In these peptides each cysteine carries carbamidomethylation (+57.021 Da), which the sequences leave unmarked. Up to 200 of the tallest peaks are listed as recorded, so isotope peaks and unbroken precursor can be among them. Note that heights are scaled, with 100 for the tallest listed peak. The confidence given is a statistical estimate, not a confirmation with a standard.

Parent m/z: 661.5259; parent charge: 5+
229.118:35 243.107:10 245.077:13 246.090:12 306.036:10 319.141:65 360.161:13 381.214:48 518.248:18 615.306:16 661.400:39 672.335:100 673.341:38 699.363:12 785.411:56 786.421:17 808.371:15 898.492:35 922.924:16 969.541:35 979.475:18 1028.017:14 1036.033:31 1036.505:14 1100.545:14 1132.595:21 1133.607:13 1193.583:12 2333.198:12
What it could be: {"GFNMLDLGANAENTAHHLHQYAILGSFYAK": "90%"}
Modified residues: none | Formula: C149H219N41O43S | Protein's organism: Streptococcus mutans
Annotation: 229.118 = int. LD; 243.107 = int. GAN; 246.090 = int. NM; 319.141 = b(3); 360.161 = int. MLD; 381.214 = y(3); 615.306 = y(5); 672.335 = y(6); 673.341 = y(6) M+1; 699.363 = y(12)++; 785.411 = y(7); 786.421 = y(7) M+1; 898.492 = y(8); 969.541 = y(9); 1036.033 = y(18)++; 1100.545 = y(19)++; 1132.595 = y(10); 1133.607 = y(10) M+1

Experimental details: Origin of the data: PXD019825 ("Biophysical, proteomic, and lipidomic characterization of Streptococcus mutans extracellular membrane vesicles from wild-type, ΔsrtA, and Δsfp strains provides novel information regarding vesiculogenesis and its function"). The sample originates from Streptococcus mutans serotype C. Experimental condition: material: cytoplasmic membrane; medium: Terleckyj defined medium; genotype: sfp deletion. Proteolysis was carried out with trypsin. Mass spectrometer used: Q Exactive HF.